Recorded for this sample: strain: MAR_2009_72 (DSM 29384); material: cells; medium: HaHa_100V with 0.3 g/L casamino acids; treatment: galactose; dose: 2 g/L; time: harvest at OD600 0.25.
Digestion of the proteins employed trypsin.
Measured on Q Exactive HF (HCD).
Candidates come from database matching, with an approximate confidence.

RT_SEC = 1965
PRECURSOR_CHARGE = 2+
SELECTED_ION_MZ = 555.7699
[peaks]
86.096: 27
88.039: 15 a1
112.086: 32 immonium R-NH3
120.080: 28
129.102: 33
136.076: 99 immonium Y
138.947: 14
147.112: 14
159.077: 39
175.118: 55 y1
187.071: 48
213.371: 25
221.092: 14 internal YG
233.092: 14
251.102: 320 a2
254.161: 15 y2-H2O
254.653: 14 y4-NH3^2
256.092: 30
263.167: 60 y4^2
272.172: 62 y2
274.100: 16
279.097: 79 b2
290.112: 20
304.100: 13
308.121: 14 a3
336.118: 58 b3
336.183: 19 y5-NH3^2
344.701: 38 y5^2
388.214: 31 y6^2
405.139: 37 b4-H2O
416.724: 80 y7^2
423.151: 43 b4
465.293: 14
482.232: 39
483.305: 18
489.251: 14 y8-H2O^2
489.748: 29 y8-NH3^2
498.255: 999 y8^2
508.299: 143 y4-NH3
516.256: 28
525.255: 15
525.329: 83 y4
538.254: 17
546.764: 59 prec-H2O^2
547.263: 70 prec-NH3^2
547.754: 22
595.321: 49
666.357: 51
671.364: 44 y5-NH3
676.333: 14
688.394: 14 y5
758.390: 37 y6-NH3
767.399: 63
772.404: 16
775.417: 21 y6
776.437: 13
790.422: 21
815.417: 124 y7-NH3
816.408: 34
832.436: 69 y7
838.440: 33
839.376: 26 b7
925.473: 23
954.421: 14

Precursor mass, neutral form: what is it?
1109.525 Da, which is the difference m/z − 1.00728 multiplied by 2.

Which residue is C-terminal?
Arginine (R)

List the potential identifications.
1. DYGSYPRPR (high)

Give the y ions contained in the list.
y1, y2, y4, y5, y6, y7 and y8.